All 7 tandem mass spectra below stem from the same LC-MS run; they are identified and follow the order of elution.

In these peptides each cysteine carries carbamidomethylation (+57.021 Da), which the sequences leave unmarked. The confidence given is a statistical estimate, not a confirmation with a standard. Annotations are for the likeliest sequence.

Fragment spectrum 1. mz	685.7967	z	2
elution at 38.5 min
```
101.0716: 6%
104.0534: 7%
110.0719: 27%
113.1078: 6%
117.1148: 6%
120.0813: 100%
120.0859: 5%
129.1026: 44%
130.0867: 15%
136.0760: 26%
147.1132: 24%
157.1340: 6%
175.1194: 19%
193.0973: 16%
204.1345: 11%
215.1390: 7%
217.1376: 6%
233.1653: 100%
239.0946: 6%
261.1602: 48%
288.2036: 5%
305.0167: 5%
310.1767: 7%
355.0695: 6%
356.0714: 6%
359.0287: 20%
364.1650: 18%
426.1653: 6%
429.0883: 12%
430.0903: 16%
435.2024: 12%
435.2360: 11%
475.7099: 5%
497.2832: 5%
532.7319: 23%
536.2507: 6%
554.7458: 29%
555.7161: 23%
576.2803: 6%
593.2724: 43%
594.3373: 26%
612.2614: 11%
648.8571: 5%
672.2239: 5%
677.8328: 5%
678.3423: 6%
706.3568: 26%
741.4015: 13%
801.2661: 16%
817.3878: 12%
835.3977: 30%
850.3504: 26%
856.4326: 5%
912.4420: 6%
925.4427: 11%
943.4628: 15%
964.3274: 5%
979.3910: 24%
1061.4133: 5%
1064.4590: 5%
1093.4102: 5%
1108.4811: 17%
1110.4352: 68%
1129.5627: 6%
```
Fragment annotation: 147.1132 y1 +K | 310.1767 y2 +Y | 576.2803 y4 +HE | 850.3504 y6 +CN | 979.3910 y7 +E | 1110.4352 y8 +M | 555.7161 y8++ | 612.2614 y9++ +L | 261.1602 b2 +FL | 1061.4133 b8 | 129.1026 y1-H2O | 130.0867 y1-NH3 | 1093.4102 y8-NH3 | 233.1653 a2 | 104.0534 M immonium | 110.0719 H immonium | 120.0813 F immonium | 136.0760 Y immonium
Assignment: FLMECNHEYK
Match probability: 0.99
Calculated mass: 1369.5795 Da; Measured neutral mass: 1369.579 Da; Order not shown by the fragments: C5-N6, H7-E8

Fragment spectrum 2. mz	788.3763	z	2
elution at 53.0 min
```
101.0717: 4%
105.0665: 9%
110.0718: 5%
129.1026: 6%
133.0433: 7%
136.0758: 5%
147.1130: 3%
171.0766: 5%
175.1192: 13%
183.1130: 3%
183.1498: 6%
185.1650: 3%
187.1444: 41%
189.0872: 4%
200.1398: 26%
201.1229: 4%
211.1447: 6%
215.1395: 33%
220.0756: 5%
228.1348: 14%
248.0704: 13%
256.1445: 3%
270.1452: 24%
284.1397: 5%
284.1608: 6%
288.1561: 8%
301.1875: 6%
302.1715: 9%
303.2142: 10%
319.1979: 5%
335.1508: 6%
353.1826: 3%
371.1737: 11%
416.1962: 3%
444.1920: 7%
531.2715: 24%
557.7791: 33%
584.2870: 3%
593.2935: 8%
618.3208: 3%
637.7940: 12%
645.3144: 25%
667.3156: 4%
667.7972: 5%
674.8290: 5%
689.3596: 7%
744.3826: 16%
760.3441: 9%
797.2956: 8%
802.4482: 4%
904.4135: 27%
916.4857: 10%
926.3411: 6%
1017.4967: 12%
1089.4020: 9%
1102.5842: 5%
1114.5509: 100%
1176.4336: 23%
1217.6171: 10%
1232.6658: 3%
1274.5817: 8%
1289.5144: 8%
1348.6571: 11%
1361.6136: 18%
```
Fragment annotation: 175.1192 y1 +R | 335.1508 y2 +C | 531.2715 y4 +PV | 645.3144 y5 +N | 744.3826 y6 +V | 904.4135 y7 +C | 1017.4967 y8 +L | 1114.5509 y9 +P | 557.7791 y9++ | 1274.5817 y10 +C | 637.7940 y10++ | 1361.6136 y11 +S | 215.1395 b2 +TL | 302.1715 b3 +S | 284.1608 b3-H2O | 444.1920 b4-H2O | 187.1444 a2 | 183.1130 internal-LS-H2O | 183.1498 internal-PL-CO | 201.1229 internal-LS | 211.1447 internal-PL | 220.0756 internal-SC-CO | 248.0704 internal-SC | 371.1737 internal-CPL | 584.2870 internal-PLCVN | 133.0433 C(cam) immonium
Assignment: TLSCPLCVNPVCR
Match probability: 0.99
Calculated mass: 1574.7367 Da; Measured neutral mass: 1574.738 Da; Order not shown by the fragments: T1-L2, P10-V11

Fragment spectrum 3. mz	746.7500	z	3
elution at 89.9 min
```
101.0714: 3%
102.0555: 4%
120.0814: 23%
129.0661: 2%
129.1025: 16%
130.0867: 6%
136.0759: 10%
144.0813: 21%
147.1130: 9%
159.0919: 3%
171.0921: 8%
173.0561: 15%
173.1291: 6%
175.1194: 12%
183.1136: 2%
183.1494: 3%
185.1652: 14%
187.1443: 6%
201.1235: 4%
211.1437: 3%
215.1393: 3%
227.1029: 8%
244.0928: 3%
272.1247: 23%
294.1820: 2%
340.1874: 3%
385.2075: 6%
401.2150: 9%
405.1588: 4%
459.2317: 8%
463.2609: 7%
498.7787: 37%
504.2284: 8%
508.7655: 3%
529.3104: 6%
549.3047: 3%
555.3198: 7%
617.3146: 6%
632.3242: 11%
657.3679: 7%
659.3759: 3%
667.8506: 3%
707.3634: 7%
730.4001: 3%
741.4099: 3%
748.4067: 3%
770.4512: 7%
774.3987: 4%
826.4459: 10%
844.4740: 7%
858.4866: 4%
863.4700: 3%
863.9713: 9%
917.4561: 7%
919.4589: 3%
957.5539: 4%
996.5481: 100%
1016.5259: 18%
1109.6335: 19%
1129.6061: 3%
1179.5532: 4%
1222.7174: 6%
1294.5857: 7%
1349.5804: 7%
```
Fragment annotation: 175.1194 y1 +R | 401.2150 y3 +PE | 529.3104 y4 +K | 657.3679 y5 +Q | 770.4512 y6 +I | 996.5481 y8 +PE | 498.7787 y8++ | 1109.6335 y9 +L | 555.3198 y9++ | 1222.7174 y10 +I | 741.4099 y12++ +CV | 863.4700 y14++ +PF | 173.0561 b1 +(carb)-E | 272.1247 b2 +V | 385.2075 b3 +I | 917.4561 b7 | 459.2317 b7++ | 1016.5259 b8 +V | 508.7655 b8++ | 1129.6061 b9 +I | 183.1494 internal-LP-CO | 211.1437 internal-LP | 227.1029 internal-PE | 340.1874 internal-LPE | 405.1588 internal-PFC | 504.2284 internal-PFCV | 617.3146 internal-PFCVI | 730.4001 internal-PFCVIL | 101.0714 Q immonium | 102.0555 E immonium | 120.0814 F immonium
Assignment: (carb)-EVIKPFCVILPEIQKPER
Match probability: 0.99
Calculated mass: 2237.2242 Da; Measured neutral mass: 2237.228 Da; Order not shown by the fragments: P5-F6, P11-E12, P16-E17

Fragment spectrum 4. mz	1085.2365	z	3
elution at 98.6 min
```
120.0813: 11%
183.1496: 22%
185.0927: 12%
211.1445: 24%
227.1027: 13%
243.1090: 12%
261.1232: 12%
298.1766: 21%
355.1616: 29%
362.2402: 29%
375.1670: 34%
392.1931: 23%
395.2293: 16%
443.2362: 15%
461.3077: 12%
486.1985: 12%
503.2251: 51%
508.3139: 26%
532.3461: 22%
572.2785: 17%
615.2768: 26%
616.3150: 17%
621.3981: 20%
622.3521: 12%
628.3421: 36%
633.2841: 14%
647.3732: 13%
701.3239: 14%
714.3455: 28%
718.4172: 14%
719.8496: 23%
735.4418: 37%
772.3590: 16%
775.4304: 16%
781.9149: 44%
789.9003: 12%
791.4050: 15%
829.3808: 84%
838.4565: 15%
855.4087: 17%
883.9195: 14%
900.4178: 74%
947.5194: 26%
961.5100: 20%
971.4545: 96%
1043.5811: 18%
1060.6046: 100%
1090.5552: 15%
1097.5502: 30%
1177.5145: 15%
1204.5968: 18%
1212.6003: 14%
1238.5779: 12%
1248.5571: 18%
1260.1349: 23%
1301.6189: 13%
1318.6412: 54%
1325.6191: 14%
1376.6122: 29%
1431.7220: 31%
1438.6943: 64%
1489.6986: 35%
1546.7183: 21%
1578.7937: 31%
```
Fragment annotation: 362.2402 y3 +SKK | 461.3077 y4 +V | 532.3461 y5 +A | 647.3732 y6 +D | 775.4304 y7 +Q | 961.5100 y8 +W | 1090.5552 y9 +E | 1204.5968 y10 +N | 1318.6412 y11 +N | 1431.7220 y12 +I | 1578.7937 y13 +F | 789.9003 y13++ | 1097.5502 y18++ | 1260.1349 y21++ +PDI | 211.1445 b2 +LP | 298.1766 b3 +S | 395.2293 b4 +P | 508.3139 b5 +I | 621.3981 b6 +L | 735.4418 b7 +N | 947.5194 b9 +PD | 1060.6046 b10 +I | 1301.6189 y11-NH3 | 718.4172 b7-NH3 | 1043.5811 b10-NH3 | 183.1496 a2 | 185.0927 internal-PS | 243.1090 internal-NQ | 261.1232 internal-PY | 375.1670 internal-PYN | 503.2251 internal-PYNQ | 622.3521 internal-PSPILN | 120.0813 F immonium
Assignment: LPSPILNPDIPYNQLFINNEWQDAVSKK
Match probability: 0.98
Calculated mass: 3252.6819 Da; Measured neutral mass: 3252.688 Da; Order not shown by the fragments: L1-P2, P8-D9, P11-L15, S26-K28

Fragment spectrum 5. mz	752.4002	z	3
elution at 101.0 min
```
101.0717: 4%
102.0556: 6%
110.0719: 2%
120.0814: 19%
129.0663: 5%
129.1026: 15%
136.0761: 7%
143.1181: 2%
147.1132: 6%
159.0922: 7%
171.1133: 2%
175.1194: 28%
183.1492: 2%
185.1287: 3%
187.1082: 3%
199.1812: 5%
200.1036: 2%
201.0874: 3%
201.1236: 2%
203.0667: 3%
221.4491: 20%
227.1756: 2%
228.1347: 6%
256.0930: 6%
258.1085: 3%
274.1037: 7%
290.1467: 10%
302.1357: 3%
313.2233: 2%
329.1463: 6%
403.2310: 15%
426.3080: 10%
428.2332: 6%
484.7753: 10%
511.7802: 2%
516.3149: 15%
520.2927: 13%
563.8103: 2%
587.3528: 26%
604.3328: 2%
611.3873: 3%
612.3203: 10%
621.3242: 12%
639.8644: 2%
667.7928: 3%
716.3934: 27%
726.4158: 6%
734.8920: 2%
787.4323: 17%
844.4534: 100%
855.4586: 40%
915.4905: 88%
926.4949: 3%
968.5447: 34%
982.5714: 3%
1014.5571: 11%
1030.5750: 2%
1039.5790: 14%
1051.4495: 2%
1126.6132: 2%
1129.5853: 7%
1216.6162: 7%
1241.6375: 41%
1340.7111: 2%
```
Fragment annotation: 175.1194 y1 +R | 290.1467 y2 +D | 403.2310 y3 +L | 516.3149 y4 +L | 587.3528 y5 +A | 716.3934 y6 +E | 787.4323 y7 +A | 844.4534 y8 +G | 915.4905 y9 +A | 1014.5571 y10 +V | 1129.5853 y11 +D | 1216.6162 y12 +S | 313.2233 b3 +KAL | 426.3080 b4 +I | 611.3873 b6 +NA | 726.4158 b7 +D | 855.4586 b8 +E | 428.2332 b8++ | 968.5447 b9 +L | 484.7753 b9++ | 1039.5790 b10 +A | 520.2927 b10++ | 1126.6132 b11 +S | 563.8103 b11++ | 1241.6375 b12 +D | 621.3242 b12++ | 1340.7111 b13 +V | 734.8920 b15++ +AG | 511.7802 b10-NH3++ | 612.3203 b12-H2O++ | 101.0717 internal-AG-CO | 129.0663 internal-AG | 143.1181 internal-VA-CO | 171.1133 internal-VA | 185.1287 internal-AL | 199.1812 internal-LI-CO | 200.1036 internal-AGA | 201.0874 internal-AE | 203.0667 internal-SD | 227.1756 internal-LI | 228.1347 internal-IN | 256.0930 internal-ASD-H2O | 258.1085 internal-GAE | 274.1037 internal-ASD | 302.1357 internal-SDV | 329.1463 internal-AGAE | 102.0556 E immonium
Assignment: KALINADELASDVAGAEALLDR
Match probability: 0.99
Calculated mass: 2254.1805 Da; Measured neutral mass: 2254.179 Da; Order not shown by the fragments: K1-L3, N5-A6

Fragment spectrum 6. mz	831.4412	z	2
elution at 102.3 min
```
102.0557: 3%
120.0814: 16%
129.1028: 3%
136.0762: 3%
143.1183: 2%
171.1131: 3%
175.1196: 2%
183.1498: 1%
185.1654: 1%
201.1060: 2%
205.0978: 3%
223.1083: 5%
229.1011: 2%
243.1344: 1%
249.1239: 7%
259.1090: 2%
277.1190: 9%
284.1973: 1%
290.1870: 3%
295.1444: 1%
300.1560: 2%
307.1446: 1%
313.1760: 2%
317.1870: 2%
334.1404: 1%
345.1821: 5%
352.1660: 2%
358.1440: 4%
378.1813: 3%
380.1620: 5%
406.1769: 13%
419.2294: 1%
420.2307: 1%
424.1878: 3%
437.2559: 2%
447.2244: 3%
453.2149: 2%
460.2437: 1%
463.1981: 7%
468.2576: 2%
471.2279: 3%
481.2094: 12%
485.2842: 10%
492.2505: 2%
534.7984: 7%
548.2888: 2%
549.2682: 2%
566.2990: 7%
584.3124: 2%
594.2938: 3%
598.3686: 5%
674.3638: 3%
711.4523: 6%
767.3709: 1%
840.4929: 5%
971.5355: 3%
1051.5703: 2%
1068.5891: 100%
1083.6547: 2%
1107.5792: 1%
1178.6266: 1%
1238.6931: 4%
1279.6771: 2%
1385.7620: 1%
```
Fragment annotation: 175.1196 y1 +R | 485.2842 y4 +PNV | 598.3686 y5 +L | 711.4523 y6 +I | 840.4929 y7 +E | 971.5355 y8 +M | 1068.5891 y9 +P | 534.7984 y9++ | 1238.6931 y11 +GI | 1385.7620 y12 +F | 277.1190 b2 +EF | 424.1878 b3 +F | 481.2094 b4 +G | 594.2938 b5 +I | 468.2576 y4-NH3 | 1051.5703 y9-NH3 | 259.1090 b2-H2O | 406.1769 b3-H2O | 463.1981 b4-H2O | 102.0557 a1 | 249.1239 a2 | 453.2149 a4 | 566.2990 a5 | 143.1183 internal-GI-CO | 171.1131 internal-GI | 201.1060 internal-PM-CO | 205.0978 internal-FG | 229.1011 internal-PM | 243.1344 internal-EI | 295.1444 internal-FF | 352.1660 internal-FFG | 358.1440 internal-PME | 471.2279 internal-IPME | 584.3124 internal-PMEIL | 120.0814 F immonium
Assignment: EFFGIPMEILPNVR
Match probability: 0.99
Calculated mass: 1660.8647 Da; Measured neutral mass: 1660.868 Da; Order not shown by the fragments: E1-F2, P11-V13

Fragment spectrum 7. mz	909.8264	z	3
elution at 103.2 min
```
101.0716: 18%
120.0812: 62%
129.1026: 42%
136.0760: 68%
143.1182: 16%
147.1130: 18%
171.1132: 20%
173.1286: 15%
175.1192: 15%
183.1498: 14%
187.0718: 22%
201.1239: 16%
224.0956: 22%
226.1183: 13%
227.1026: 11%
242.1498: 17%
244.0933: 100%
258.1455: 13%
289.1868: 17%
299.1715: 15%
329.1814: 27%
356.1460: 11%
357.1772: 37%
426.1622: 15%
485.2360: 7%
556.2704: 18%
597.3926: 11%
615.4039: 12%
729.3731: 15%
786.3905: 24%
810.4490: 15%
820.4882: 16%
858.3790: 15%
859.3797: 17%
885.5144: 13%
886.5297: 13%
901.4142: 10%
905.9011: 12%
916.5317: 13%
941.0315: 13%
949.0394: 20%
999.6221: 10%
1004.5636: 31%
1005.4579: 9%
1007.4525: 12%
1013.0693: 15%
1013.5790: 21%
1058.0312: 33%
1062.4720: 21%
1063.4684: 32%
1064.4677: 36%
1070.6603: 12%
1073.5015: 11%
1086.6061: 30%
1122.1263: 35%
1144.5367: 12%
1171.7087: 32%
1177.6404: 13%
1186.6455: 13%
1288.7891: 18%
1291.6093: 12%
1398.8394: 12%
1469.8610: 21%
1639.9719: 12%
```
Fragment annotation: 147.1130 y1 +K | 289.1868 y3 +AA | 886.5297 y8 | 999.6221 y9 +L | 1070.6603 y10 +A | 1171.7087 y11 +T | 1398.8394 y13 +NI | 1469.8610 y14 +A | 1639.9719 y16 +GI | 820.4882 y16++ | 949.0394 y18++ +QE | 1013.0693 y19++ +Q | 1086.6061 y20++ +F | 1122.1263 y21++ +A | 187.0718 b2 +DA | 244.0933 b3 +G | 357.1772 b4 +L | 485.2360 b5 +Q | 556.2704 b6 +A | 129.1026 y1-H2O | 201.1239 y2-NH3 | 1004.5636 y19-NH3++ | 1177.6404 y22-NH3++ | 329.1814 a4 | 143.1182 internal-GL-CO | 171.1132 internal-GL | 242.1498 internal-LQ | 299.1715 internal-GLQ | 101.0716 Q immonium | 120.0812 F immonium | 1013.5790 y19++ 13C
Assignment: DAGLQAFQQEGIANITALKDQLLAAK
Match probability: 0.99
Calculated mass: 2726.4603 Da; Measured neutral mass: 2726.457 Da; Order not shown by the fragments: D1-A2, Q9-E10, G11-I12, N14-I15, K19-L23

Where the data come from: Organism(s): Homo sapiens. The sample: material: kidney tissue; method: LC-MS/MS, Q Exactive HF. The method of fragmentation was HCD.